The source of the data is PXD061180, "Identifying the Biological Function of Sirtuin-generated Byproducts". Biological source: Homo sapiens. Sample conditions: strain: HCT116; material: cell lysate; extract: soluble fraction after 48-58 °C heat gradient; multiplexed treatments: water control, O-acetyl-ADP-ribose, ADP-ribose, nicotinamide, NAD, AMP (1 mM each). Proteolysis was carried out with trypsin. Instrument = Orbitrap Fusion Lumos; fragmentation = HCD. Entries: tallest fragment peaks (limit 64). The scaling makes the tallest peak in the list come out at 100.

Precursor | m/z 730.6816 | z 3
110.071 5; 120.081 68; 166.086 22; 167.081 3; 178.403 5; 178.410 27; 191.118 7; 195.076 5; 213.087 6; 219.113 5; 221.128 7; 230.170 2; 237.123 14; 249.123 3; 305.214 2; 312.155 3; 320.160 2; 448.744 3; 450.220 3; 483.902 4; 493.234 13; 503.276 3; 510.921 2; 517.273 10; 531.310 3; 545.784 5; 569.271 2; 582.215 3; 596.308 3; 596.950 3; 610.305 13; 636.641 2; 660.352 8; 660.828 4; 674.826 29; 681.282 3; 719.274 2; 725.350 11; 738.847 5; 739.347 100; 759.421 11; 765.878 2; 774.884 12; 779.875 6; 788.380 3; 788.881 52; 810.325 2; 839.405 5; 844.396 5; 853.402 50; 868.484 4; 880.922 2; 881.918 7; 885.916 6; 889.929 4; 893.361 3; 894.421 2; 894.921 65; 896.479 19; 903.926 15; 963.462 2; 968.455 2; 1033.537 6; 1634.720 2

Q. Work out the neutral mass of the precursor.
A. The m/z less the proton mass (1.00728), all multiplied by 3, is 2189.023 Da.

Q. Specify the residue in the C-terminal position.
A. Phenylalanine, F.

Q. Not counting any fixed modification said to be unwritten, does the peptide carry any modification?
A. Yes, the peptide has a TMTpro tag on the N-terminus.

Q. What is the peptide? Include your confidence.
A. (tmtpro)-PEEVHHGEEEVETFAF
Assignment confidence: very strong, 99%

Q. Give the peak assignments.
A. 110.071 = imm H, 120.081 = imm F, 166.086 = y1+, 219.113 = y2-H2O+, 221.128 = int(TF-CO), 237.123 = y2+, 249.123 = int(TF), 305.214 = intact tag, 320.160 = int(TFA), 448.744 = b5++, 517.273 = b6++, 531.310 = b2+, 545.784 = b7++, 610.305 = b8++, 660.352 = b3+, 674.826 = b9++, 739.347 = b10++, 759.421 = b4+, 779.875 = b11-H2O++, 788.881 = b11++, 844.396 = b12-H2O++, 853.402 = b12++, 868.484 = a5+, 894.921 = b13-H2O++, 896.479 = b5+, 903.926 = b13++, 968.455 = b14-H2O++, 1033.537 = b6+

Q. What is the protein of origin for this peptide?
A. Heat shock protein HSP 90-beta (HSP90AB1, P08238), residues 2 to 17 (shared; other genes: 1).

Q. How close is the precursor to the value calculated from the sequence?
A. Error -0.4 ppm vs. calculated m/z 730.6819.